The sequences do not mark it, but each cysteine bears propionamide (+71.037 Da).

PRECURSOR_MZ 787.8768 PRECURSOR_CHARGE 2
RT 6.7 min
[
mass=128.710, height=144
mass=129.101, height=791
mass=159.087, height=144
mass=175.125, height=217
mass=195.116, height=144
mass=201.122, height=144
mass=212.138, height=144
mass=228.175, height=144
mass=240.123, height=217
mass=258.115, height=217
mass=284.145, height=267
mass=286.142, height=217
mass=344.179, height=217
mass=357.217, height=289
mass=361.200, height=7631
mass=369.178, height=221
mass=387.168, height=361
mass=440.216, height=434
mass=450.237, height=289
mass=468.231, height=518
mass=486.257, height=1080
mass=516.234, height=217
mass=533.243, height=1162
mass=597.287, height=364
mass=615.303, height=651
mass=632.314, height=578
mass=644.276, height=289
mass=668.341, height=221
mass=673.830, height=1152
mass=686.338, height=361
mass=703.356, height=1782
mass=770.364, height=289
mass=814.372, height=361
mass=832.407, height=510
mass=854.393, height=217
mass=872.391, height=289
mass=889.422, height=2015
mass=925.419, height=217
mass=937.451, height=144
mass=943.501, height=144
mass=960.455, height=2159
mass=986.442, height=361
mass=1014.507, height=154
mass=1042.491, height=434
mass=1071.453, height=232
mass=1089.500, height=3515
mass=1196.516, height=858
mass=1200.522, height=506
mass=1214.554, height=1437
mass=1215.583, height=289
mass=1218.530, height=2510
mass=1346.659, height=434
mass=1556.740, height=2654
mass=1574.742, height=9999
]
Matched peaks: 201.12 -> a2, 357.22 -> b3, 361.20 -> y2, 486.26 -> b4, 533.24 -> y4, 597.29 -> b5-H2O, 615.30 -> b5, 632.31 -> y5, 673.83 -> y12^2+, 686.34 -> b6, 703.36 -> y6, 814.37 -> y7-H2O, 832.41 -> y7, 854.39 -> b8-H2O, 872.39 -> b8, 889.42 -> y8, 925.42 -> b9-H2O, 960.46 -> y9, 1014.51 -> a10, 1042.49 -> b10, 1089.50 -> y10, 1200.52 -> y11-H2O, 1214.55 -> b12, 1218.53 -> y11, 1346.66 -> y12, 1574.74 -> parent
Best hit: EVKEEAGEAVGDWR (99%)
Modifications: none; Formula: C67H103N19O25; Theoretical neutral mass: 1573.7372 Da; Share of listed intensity explained: 79%; Cleavages seen: 10 of 13; From protein: Troponin I2, fast skeletal type (A0A8P4K913); Organism: Dicentrarchus labrax; Neutral mass: 1573.739 Da

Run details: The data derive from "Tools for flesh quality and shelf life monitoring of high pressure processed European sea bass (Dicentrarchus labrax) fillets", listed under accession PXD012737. Source species: Dicentrarchus labrax. The study tests how high pressure processing (600 MPa, 25 °C, 5 min) affects the quality and shelf life of European sea bass fillets stored at 2 °C, compared with unprocessed control fillets. Label-free SWATH-MS proteomics was run on pooled myofibrillar and sarcoplasmic protein extracts from control and processed fillets after short-term and long-term storage. Recorded for this sample: run type: pooled QC. For digestion, trypsin was used. The peptides were measured on TripleTOF 5600.